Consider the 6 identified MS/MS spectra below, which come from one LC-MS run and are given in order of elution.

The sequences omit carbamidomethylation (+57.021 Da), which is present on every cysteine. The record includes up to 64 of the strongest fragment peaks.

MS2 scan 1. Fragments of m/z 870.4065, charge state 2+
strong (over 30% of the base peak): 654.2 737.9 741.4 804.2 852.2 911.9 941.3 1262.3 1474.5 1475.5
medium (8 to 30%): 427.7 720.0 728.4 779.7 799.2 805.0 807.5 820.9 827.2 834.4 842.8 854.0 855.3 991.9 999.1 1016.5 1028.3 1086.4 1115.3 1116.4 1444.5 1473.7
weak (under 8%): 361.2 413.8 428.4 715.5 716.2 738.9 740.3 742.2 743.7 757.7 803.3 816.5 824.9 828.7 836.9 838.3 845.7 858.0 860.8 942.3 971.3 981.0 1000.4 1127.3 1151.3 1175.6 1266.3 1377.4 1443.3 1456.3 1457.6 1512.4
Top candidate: MK(+6)PDFSSAESPEMSGK(+6) (prob. 0.99)
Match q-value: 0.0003 | Species: Mus musculus
Marked peaks:
654.2  y6
737.9  y14^2+
741.4  y7
799.2  b7
852.2  b8-H2O or y8-H2O
941.3  y9
942.3  y9 isotope
971.3  a9
1028.3  y10
1086.4  b10
1115.3  y11
1116.4  y11 isotope
1262.3  y12
1377.4  y13
1457.6  y14-NH3
1474.5  y14
1475.5  y14 isotope
1512.4  b14-H2O

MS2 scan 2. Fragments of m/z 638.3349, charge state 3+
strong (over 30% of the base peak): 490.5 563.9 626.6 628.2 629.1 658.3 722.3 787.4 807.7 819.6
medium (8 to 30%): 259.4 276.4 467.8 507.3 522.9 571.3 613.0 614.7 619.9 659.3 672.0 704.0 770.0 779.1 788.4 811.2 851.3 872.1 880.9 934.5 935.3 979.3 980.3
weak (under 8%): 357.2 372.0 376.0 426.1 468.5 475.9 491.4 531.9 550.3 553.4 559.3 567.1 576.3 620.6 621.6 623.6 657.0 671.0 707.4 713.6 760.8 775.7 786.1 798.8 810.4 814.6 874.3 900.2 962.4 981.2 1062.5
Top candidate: IR(+6)PGEYEQFESTIGFK(+6) (prob. 0.99)
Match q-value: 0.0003 | Species: Mus musculus
Marked peaks:
357.2  y3
426.1  b7^2+
467.8  y8^2+
490.5  b8^2+
522.9  y9-H2O^2+
531.9  y9^2+
559.3  b5
563.9  b9^2+
571.3  y5
628.2  b10^2+
658.3  y6
659.3  y6 isotope
672.0  b11^2+
722.3  b6 or b12^2+
770.0  b13-H2O^2+
779.1  b13^2+
787.4  y7
788.4  y7 isotope
807.7  b14^2+
819.6  y14^2+
851.3  b7
880.9  b15^2+
934.5  y8
962.4  b8-NH3
1062.5  y9

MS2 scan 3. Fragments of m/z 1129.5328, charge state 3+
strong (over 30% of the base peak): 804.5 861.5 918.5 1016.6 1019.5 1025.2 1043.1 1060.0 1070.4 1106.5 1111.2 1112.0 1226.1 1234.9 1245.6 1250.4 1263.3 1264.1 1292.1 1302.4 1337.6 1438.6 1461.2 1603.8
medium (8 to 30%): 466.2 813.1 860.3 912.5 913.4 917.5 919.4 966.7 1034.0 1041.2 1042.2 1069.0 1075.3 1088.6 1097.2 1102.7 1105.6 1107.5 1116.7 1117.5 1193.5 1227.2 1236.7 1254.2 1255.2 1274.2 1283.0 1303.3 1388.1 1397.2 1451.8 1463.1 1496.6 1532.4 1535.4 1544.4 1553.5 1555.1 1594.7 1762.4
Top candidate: TEHNQSYSQAGVTETEWTSGSSTGGPLQALTR(+6) (prob. 0.99)
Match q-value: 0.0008 | Species: Mus musculus
Marked peaks:
466.2  y4
804.5  y7
813.1  y16^2+
860.3  b7
861.5  y8
918.5  y9
919.4  y9 isotope
1016.6  b18-H2O^2+
1019.5  y10
1025.2  b18^2+
1034.0  y20-H2O^2+
1043.1  y20^2+
1060.0  b19-H2O^2+
1069.0  b19^2+
1075.3  b9
1088.6  b20-H2O^2+ or y11-H2O
1097.2  b20^2+
1106.5  y11
1107.5  y11 isotope
1193.5  y12
1226.1  b23-H2O^2+
1234.9  b23^2+
1250.4  y13
1263.3  b24^2+
1264.1  y25^2+
1283.0  b25-H2O^2+
1292.1  b25^2+
1302.4  b12
1303.3  b12 isotope
1337.6  y14
1388.1  b27-H2O^2+
1397.2  b27^2+
1438.6  y15
1461.2  b28^2+
1496.6  b29^2+
1532.4  b14
1544.4  b30-H2O^2+
1553.5  b30^2+
1594.7  b31-H2O^2+
1603.8  b31^2+

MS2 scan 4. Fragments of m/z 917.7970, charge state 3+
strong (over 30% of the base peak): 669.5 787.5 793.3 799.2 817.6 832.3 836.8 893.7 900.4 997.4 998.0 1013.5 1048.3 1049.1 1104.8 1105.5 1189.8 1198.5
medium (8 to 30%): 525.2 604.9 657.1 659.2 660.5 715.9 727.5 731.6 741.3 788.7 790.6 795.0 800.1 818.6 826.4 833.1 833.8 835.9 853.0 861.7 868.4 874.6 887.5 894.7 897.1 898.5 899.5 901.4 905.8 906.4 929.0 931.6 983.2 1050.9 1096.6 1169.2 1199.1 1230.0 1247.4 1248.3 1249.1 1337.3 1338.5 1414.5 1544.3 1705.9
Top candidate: AWVWNTHADFADECPK(+6)PELLAIR(+6) (prob. 0.99)
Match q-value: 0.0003 | Species: Mus musculus
Marked peaks:
525.2  b4-H2O or y9^2+
604.9  y10^2+
669.5  y11^2+
799.2  y20^3+
817.6  y7
818.6  y7 isotope
832.3  y21^3+
835.9  y14^2+
893.7  y15^2+
929.0  y16^2+
997.4  y17^2+
1048.3  y18^2+
1198.5  y20^2+
1230.0  b21^2+
1414.5  b12

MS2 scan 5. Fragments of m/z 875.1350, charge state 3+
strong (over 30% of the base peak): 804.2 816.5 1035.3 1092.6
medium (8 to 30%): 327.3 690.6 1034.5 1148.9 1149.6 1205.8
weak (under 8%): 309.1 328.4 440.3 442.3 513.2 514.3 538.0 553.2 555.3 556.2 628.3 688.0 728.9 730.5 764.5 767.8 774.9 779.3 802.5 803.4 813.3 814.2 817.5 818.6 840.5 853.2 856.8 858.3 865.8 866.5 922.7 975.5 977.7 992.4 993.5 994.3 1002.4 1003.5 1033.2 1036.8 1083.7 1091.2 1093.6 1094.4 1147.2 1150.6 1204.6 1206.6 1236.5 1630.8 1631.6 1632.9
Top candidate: NVLLDPQLVPGGGASEMAVAHALTEK(+6) (prob. 0.90)
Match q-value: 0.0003 | Species: Mus musculus
Marked peaks:
327.3  b3
440.3  b4
555.3  b5
556.2  b5 isotope
690.6  y21^3+
804.2  y24^3+
816.5  y17^2+
865.8  y18^2+
922.7  y19^2+
992.4  b9
993.5  b9 isotope
1035.3  y21^2+
1092.6  y22^2+
1149.6  y23^2+
1205.8  y11 or y24^2+
1631.6  y17

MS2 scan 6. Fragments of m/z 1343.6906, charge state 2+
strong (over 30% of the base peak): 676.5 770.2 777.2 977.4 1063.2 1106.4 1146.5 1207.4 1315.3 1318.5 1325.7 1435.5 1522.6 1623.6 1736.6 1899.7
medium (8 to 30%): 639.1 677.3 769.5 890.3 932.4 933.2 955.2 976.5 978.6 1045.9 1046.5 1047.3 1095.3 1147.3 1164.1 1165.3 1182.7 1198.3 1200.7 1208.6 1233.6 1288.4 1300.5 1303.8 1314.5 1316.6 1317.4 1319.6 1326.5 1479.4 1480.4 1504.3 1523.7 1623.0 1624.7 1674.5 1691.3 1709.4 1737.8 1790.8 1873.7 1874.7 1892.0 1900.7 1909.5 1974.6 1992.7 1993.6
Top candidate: QGAACSVLYLTSVETESLTGPQAVAK(+6) (prob. 0.90)
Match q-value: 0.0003 | Species: Mus musculus
Marked peaks:
770.2  b8-NH3
777.2  y8
890.3  y9
933.2  b9-NH3
977.4  y10
978.6  y10 isotope
1063.2  b10
1106.4  y11
1207.4  y12
1435.5  y14
1479.4  b14
1480.4  b14 isotope
1522.6  y15
1523.7  y15 isotope
1623.6  y16
1624.7  y16 isotope
1736.6  y17
1737.8  y17 isotope
1899.7  y18
1900.7  y18 isotope
1992.7  b19-H2O
1993.6  b19-H2O isotope

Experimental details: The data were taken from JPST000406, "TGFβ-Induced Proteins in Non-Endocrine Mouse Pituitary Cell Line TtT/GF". Sample from Mus musculus. TtT/GF cells SILAC-labelled (light Arg/Lys vs 13C6 Arg/Lys); vehicle (light) mixed with TGFβ or SB431542 (heavy) samples; proteins fractionated into about 24 fractions; LC-MS/MS on LTQ Orbitrap. Conditions of this sample: strain: TtT/GF; material: cultured cells; silac mix: vehicle (light) and SB431542 TGFβ receptor I inhibitor (heavy); fraction: fraction 5. The sample was digested using trypsin. Note that the instrument was LTQ Orbitrap. Fragment m/z values are accurate only to about 0.5.